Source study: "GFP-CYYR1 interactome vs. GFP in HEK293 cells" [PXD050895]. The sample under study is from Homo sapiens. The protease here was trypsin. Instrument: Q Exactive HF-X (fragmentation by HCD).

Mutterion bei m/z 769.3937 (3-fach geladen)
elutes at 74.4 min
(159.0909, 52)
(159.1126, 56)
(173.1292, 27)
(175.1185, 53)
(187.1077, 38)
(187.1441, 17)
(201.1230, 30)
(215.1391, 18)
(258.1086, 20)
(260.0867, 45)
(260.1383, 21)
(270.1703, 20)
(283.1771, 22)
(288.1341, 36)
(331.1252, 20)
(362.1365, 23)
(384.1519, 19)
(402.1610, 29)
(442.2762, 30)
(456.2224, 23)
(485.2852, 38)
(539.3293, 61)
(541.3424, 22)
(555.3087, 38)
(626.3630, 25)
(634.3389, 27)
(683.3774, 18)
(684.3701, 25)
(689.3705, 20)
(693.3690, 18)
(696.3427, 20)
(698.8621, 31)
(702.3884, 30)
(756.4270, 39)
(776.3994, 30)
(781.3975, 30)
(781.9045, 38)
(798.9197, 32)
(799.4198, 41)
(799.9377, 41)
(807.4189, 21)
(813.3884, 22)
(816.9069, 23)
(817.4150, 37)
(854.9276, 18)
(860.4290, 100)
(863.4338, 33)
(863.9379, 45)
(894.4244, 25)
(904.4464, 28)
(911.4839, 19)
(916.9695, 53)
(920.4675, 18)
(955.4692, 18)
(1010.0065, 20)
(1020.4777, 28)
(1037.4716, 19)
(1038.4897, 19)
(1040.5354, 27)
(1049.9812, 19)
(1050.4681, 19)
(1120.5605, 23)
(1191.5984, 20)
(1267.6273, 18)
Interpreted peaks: y1 +R (175.12), y6 (684.37), y7 +E (813.39), y10 +GHL (1120.56), y11 +A (1191.60), y13++ +AE (696.34), y15++ +GL (781.40), y16++ +A (816.91), y17++ +S (860.43), y18++ +I (916.97), y19++ +W (1010.01), b2 +SV (187.11), b4-H2O (456.22), a2 (159.11), internal EAG (258.11), immonium W (159.09), y15++ isotope (781.90), y16++ isotope (817.42)
First choice: SVTWISAGLAEAGHLEGHCLVR
Probability correct: 0.99
Other candidates: n/a
Mods: none
Formula: C101H160N30O30S
Share of listed intensity explained: 35%
Bond coverage: 12 of 21
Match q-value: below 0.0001
Source protein: F-box only protein 22 (FBXO22, Q8NEZ5)
Position in protein: 65-86
Organism: Homo sapiens
Residues the ladder does not order: S1-V2, G8-L9, A10-E11, G13-L15, G17-V21